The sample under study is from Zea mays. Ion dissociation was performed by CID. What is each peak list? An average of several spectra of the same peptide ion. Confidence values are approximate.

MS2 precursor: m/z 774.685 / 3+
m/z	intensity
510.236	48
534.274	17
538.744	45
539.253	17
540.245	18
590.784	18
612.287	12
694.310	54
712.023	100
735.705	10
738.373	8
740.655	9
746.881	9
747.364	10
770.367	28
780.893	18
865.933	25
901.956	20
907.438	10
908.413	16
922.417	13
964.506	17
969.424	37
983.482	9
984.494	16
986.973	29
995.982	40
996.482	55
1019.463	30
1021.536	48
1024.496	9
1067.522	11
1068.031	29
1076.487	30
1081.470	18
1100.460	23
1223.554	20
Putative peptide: FSGDTPYSLMFGPDIC[+57.0215]GTQTK (0.90)
PTMs: carbamidomethylation on C16 | Formula: C102H152N24O34S2 | Intensity explained: 33%
Fragment matches: y9 2+ (510.24), y5 (534.27), y10 2+ (538.74), y10 2+ isotope (539.25), y11 2+ (612.29), y6 (694.31), y8 (922.42), y9 (1019.46), y10 (1076.49), b10-H2O (1081.47), y11 (1223.55)